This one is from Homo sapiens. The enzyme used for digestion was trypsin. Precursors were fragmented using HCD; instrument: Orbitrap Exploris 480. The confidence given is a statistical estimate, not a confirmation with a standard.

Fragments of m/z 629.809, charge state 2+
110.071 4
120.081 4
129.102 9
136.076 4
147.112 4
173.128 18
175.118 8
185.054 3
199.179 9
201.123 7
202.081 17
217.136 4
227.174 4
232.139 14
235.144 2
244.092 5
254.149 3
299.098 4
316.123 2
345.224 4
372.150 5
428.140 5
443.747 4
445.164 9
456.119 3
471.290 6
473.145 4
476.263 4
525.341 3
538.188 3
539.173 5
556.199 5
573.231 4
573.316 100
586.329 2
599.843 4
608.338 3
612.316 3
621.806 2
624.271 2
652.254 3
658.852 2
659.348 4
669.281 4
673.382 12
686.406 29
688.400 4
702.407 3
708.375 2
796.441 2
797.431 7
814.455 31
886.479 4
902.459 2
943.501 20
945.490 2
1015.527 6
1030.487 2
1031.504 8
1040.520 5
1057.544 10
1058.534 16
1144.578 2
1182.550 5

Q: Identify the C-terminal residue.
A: It is arginine (R).

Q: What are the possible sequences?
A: SNNEQLPMLGR
Reliability: 99%

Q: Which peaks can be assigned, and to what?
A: 175.118: y1 | 185.054: b2-NH3 | 202.081: b2 | 232.139: y2 | 244.092: internal NE | 299.098: b3-NH3 | 316.123: b3 | 345.224: y3 | 372.150: internal NEQ | 428.140: b4-NH3 | 445.164: b4 | 476.263: y4 | 556.199: b5-NH3 | 573.231: b5 | 573.316: y5 | 669.281: b6-NH3 | 686.406: y6 | 797.431: y7-NH3 | 814.455: y7 | 943.501: y8 | 1040.520: y9-NH3 | 1057.544: y9

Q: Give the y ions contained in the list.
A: y1, y2, y3, y4, y5, y6, y7, y8 and y9.

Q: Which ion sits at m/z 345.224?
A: At m/z 345.224 the ion is y3, which denotes the last 3 residues (LGR), charge 1+.

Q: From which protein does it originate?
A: HLA class II histocompatibility antigen gamma chain (CD74, P04233), residues 25 to 35.

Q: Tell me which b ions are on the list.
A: b2, b3, b4 and b5.